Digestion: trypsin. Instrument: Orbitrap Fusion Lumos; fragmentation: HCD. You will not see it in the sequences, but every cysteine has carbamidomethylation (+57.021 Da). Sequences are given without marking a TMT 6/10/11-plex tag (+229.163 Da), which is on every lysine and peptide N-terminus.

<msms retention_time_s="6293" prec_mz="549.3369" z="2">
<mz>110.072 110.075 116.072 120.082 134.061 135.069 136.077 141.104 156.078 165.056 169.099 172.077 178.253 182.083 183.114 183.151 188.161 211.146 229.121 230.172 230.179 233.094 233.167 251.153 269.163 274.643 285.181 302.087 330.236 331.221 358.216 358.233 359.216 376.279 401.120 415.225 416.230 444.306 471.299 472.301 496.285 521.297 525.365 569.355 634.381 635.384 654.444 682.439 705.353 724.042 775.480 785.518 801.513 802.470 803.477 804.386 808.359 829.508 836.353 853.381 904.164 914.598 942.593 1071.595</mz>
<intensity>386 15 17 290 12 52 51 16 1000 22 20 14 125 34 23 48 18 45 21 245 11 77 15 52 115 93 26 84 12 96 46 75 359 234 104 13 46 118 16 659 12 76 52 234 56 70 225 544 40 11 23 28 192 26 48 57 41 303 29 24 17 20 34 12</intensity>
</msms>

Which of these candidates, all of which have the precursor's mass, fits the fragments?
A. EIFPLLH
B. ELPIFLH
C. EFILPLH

Candidate B: ELPIFLH. Matches among the b and y ions: 6 for A, 9 for B and 5 for C.

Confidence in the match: firm
Ions assigned:
156.078	y1
269.163	y2
416.230	y3
359.216	b1
472.301	b2
569.355	b3
682.439	b4
829.508	b5
942.593	b6
251.153	y2-H2O
331.221	a1
444.306	a2
654.444	a4
801.513	a5
914.598	a6
183.151	internal-LP-CO
211.146	internal-LP
358.216	internal-PIF
471.299	internal-LPIF
110.072	immonium H
120.082	immonium F
230.172	cleaved tag